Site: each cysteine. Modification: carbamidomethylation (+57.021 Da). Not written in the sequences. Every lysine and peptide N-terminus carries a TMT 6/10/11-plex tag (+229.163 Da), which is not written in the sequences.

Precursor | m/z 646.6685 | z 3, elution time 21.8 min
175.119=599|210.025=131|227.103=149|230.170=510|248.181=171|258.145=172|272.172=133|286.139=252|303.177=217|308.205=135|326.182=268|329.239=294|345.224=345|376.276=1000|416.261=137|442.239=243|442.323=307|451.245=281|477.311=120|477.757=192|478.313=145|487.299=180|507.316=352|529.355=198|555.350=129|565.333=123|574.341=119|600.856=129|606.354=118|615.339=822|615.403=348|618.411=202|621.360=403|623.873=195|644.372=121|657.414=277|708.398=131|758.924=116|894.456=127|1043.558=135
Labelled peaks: 175.119 y1, 230.170 intact tag, 442.323 b2, 329.239 b1, 657.414 b4, 303.177 y2, 529.355 b3, 487.299 y4, 416.261 y3
Top candidate: VISQTNDTDTM[Oxidation]AIQR
Match probability: 99%
Molecular formula: C76[13C]4H137N22[15N]O30S | Monoisotopic mass: 1936.9727 Da | Mass error: +5.7 ppm | Backbone bonds with an ion: 8 of 14 | Protein's organism: Oceanidesulfovibrio marinus | Residues the ladder does not order: T5-M11

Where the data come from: Organism of origin: Oceanidesulfovibrio marinus. The sample: run type: fraction series; strain: CS1; material: cells. Proteins were proteolysed with trypsin. Run on Q Exactive Plus, fragmented with HCD.